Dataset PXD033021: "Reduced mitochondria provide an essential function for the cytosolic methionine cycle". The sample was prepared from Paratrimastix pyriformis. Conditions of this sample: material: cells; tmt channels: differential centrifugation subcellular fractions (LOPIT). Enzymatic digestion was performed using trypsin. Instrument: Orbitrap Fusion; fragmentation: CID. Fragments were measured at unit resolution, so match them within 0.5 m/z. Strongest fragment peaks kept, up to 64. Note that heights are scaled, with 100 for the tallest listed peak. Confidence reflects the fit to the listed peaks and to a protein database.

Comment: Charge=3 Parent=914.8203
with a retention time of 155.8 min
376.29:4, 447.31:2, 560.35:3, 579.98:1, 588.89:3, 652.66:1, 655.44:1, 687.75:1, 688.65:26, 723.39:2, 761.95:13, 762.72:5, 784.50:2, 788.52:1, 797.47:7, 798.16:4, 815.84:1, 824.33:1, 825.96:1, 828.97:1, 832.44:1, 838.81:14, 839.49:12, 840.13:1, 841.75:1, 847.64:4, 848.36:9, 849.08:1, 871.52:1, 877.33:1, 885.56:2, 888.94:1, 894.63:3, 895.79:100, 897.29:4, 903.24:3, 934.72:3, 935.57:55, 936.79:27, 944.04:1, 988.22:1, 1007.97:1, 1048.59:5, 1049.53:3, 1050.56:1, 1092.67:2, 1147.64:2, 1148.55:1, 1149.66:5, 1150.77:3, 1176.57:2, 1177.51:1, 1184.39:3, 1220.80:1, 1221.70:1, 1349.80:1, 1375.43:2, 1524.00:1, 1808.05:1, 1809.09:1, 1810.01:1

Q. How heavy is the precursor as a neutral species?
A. In daltons, 2741.439, from (m/z − 1.00728) × 3.

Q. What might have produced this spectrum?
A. [TMT6plex]-DPNVEQTYQAFATLPDYLAK[TMT6plex] - 0.99

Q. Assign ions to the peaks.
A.
- 376.29: y1
- 560.35: y3
- 588.89: b8²⁺
- 688.65: b10²⁺
- 723.39: y4
- 761.95: b11²⁺
- 797.47: b12²⁺
- 838.81: b13-H2O²⁺
- 848.36: b13²⁺
- 895.79: b14-H2O²⁺
- 935.57: y6
- 1048.59: y7
- 1049.53: y7 isotope
- 1149.66: y8
- 1150.77: y8 isotope
- 1176.57: b8
- 1177.51: b8 isotope
- 1184.39: b19²⁺

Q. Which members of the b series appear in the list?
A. b8, b10, b11, b12, b13 and b19.